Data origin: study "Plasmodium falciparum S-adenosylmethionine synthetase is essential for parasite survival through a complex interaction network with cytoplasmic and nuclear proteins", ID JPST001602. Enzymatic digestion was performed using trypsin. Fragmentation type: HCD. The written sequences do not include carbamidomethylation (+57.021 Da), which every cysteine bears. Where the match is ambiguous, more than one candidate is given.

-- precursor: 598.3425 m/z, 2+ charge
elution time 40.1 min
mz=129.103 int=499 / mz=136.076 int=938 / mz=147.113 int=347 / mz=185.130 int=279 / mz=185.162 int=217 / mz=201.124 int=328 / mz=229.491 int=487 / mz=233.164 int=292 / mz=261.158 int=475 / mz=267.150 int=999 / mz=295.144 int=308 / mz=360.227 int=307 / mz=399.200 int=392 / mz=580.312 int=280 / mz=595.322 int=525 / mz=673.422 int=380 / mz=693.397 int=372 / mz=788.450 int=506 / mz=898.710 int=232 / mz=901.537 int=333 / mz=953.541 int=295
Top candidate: FFLDSILVNK (99%)
Modifications: none
Chemical formula: C58H90N12O15
Monoisotopic mass: 1194.6649 Da
Mass error: +4.7 ppm
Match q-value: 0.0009
Precursor neutral mass: 1194.670 Da
Peaks accounted for: 129.103 y1-H2O | 147.113 y1 | 201.124 int SI | 261.158 y2 | 267.150 a2 | 295.144 b2 | 360.227 y3 | 673.422 y6 | 788.450 y7 | 901.537 y8